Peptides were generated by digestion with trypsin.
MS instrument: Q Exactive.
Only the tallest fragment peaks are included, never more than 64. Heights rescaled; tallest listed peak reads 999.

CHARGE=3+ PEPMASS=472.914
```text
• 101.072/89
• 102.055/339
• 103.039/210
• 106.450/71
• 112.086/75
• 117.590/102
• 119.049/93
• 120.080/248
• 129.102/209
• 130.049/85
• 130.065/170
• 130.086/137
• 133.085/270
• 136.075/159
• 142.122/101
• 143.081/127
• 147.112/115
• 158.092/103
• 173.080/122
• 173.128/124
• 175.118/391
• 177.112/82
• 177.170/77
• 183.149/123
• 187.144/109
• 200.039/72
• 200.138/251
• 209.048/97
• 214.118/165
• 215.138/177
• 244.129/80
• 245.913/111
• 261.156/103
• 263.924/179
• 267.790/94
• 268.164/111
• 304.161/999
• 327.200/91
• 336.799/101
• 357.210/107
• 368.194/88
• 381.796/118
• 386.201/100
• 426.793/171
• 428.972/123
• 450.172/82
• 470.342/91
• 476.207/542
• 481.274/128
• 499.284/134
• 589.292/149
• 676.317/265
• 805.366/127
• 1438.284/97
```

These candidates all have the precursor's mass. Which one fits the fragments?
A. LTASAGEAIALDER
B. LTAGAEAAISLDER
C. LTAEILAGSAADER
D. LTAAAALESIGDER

Candidate D: LTAAAALESIGDER. The counts of b and y ions that match are 3 for A, 3 for B, 3 for C and 9 for D.

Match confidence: 99%
Ions assigned:
ion	m/z
y2	304.161
y4	476.207
y1	175.118
imm(E)	102.055
y6	676.317
b2	215.138
int(AAA)	214.118
y5	589.292
b6	499.284
b6-18	481.274
y7	805.366
b3-18	268.164
a2	187.144
b4	357.210
y1-17	158.092
int(AAAL)	327.200
int(TAA)	244.129
imm(R-17)	112.086